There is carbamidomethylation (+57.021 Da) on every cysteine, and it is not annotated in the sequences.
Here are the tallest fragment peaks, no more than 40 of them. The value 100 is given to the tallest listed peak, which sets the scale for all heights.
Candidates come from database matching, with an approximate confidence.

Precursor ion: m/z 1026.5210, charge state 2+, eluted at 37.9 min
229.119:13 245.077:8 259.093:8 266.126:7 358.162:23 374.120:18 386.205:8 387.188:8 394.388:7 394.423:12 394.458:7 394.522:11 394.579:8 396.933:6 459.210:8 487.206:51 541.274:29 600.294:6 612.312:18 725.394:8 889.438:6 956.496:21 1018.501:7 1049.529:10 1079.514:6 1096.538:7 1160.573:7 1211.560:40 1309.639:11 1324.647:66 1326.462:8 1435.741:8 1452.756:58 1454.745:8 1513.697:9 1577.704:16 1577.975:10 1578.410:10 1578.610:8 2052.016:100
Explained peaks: 1324.647 y11+, 1452.756 y12+, 487.206 b4+, 1211.560 y10+, 541.274 y4+, 358.162 b3+, 956.496 b8+, 374.120 int. DEE, 612.312 y5+, 229.119 b2+, 1309.639 b11-H2O+, 259.093 int. EE, 459.210 a4+, 245.077 int. DE, 386.205 y3-H2O+, 1435.741 y12-NH3+, 725.394 y6+, 387.188 y3-NH3+, 266.126 int. HQ, 1096.538 y9+, 1079.514 y9-NH3+, 600.294 b5+
Candidates:
1. LDEEIKLDQNEIAHQEK (confidence 99%)
Modified residues: none; Error: +5.0 ppm; Bonds covered: 10 of 16; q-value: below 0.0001; Protein match: Nucleic acid-binding protein (FUT82_13300, A0A0B7GRU6); Protein positions: 123-139; Observed mass: 2051.027 Da; Residues the ladder does not order: L1-D2, Q9-E11, H14-K17

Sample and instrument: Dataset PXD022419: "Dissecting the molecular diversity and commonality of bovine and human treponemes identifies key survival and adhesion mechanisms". Sample details: organism: Treponema phagedenis; material: cell pellet. The protein sample was treated with trypsin for digestion. Instrument: Q Exactive.